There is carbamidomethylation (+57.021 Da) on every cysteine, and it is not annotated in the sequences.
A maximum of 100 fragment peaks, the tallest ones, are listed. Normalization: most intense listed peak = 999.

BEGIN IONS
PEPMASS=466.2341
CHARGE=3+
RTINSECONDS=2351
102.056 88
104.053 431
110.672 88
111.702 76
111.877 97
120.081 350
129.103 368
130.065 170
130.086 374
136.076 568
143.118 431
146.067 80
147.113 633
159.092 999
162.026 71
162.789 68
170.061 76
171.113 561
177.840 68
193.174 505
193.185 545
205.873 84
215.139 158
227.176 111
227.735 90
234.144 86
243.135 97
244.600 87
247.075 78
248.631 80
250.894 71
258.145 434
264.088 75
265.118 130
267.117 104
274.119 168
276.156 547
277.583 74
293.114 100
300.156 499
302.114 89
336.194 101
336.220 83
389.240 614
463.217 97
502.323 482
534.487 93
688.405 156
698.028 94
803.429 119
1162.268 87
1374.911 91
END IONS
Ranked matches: {"VAEYMDWILEK": 0.99}
Modifications: none
Formula: C65H97N13O19S
Monoisotopic mass: 1395.6744 Da
Error: +4.3 ppm
Bond coverage: 9 of 10
Organism: Homo sapiens
Measured neutral mass: 1395.680 Da
Residues whose order the peaks leave open: V1-A2
Interpreted peaks: 102.056 (imm E), 104.053 (imm M), 129.103 (y1-H2O), 130.086 (y1-NH3), 136.076 (imm Y), 143.118 (a2), 147.113 (y1), 159.092 (imm W), 171.113 (b2), 215.139 (int. LE-CO), 227.176 (int. IL), 243.135 (int. LE), 247.075 (int. MD), 258.145 (y2-H2O), 265.118 (int. EY-CO), 274.119 (int. DW-CO), 276.156 (y2), 293.114 (int. EY), 300.156 (b3), 302.114 (int. DW), 336.194 (y5-NH3^2), 389.240 (y3), 463.217 (b4), 502.323 (y4), 688.405 (y5), 803.429 (y6)

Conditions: The sample was sourced from Homo sapiens. Sample conditions: material: blood plasma; clinical group: obesity; extract: undepleted plasma digest. Digestion was done with trypsin. The method of fragmentation was HCD.